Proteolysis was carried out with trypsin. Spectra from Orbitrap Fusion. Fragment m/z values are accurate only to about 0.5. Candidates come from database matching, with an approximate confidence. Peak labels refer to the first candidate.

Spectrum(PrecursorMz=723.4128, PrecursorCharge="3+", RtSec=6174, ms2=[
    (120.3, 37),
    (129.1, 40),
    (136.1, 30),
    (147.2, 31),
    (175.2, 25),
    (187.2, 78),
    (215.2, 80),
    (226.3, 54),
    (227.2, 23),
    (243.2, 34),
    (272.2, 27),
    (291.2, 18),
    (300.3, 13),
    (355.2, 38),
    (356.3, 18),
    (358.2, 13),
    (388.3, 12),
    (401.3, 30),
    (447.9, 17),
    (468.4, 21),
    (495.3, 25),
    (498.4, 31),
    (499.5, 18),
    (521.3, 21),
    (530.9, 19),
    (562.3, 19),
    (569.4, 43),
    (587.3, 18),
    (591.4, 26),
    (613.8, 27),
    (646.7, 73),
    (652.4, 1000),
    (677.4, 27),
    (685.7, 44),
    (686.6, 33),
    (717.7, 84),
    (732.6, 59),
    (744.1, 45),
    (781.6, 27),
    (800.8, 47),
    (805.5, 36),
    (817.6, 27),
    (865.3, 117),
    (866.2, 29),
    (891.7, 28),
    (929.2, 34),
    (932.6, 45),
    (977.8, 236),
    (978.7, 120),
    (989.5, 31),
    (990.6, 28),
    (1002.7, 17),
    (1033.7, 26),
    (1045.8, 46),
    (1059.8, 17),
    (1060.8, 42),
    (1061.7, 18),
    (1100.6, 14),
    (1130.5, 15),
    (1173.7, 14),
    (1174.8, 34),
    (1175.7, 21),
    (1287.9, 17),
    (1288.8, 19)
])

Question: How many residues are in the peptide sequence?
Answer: 21 residues in total.

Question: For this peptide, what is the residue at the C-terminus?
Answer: K = lysine.

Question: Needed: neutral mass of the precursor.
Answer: Mass (neutral) 2167.217 Da, computed as (m/z − 1.00728) × 3.

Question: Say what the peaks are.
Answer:
129.1,y1-H2O
147.2,y1
215.2,b2
495.3,y10^2
569.4,b5
652.4,y19^3
677.4,y7
717.7,precursor-H2O^3
744.1,y15^2
800.8,y16^2
805.5,y8
865.3,y17^2
929.2,y18^2
977.8,y19^2
989.5,y10
1060.8,y11
1061.7,y11+i
1173.7,y12

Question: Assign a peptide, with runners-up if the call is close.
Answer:
  LTPQELAELIAAIKDGTISGK, very strong